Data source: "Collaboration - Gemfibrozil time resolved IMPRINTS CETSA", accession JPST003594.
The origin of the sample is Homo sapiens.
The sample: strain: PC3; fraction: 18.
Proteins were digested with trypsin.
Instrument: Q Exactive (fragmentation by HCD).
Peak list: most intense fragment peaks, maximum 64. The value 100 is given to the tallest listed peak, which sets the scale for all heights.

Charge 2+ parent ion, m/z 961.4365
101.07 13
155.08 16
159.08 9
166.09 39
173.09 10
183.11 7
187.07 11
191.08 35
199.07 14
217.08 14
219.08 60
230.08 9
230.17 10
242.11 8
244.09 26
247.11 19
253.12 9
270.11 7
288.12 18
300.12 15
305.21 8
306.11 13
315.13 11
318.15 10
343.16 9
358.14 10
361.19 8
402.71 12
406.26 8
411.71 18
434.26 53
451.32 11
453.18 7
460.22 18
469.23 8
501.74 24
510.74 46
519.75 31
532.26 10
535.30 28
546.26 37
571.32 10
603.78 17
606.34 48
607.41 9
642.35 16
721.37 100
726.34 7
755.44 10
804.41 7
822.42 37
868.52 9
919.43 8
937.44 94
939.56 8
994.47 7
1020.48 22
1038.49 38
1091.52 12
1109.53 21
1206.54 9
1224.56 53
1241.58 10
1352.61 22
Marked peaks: {"y1 +F": 166.09, "y2 +S": 253.12, "b1 +[TMTpro]-E": 434.26, "b2 +T": 535.30, "b3 +A": 606.34, "b4 +D": 721.37, "b5 +T": 822.42, "b6 +D": 937.44, "b7 +T": 1038.49, "b8 +A": 1109.53, "b9 +D": 1224.56, "b10 +Q": 1352.61, "y4-H2O": 453.18, "b5-H2O": 804.41, "b6-H2O": 919.43, "b7-H2O": 1020.48, "b8-H2O": 1091.52, "b9-H2O": 1206.54, "a1": 406.26, "int. TA-H2O": 155.08, "int. AS": 159.08, "int. TA": 173.09, "int. AD": 187.07, "int. M[Oxidation]A-CO": 191.08, "int. DT-H2O": 199.07, "int. DT": 217.08, "int. M[Oxidation]A": 219.08, "int. DQ": 244.09, "int. VM[Oxidation]": 247.11, "int. TAD-H2O": 270.11, "int. TAD": 288.12, "int. M[Oxidation]AS": 306.11, "int. ADQ": 315.13, "int. VM[Oxidation]A": 318.15, "int. DQV": 343.16, "Imm-Q": 101.07, "intact tag": 305.21}
Hits:
* [TMTpro]-ETADTDTADQVM[Oxidation]ASF (prob. 99%)
Mods: a TMTpro tag on the N-terminus and oxidation on M12; Chemical formula: C73[13C]7H125N17[15N]2O33S; Monoisotopic mass: 1920.8583 Da; Precursor error: +0.1 ppm; Explained intensity: 70%; Precursor neutral mass: 1920.858 Da; Specificity: one end was not made by the enzyme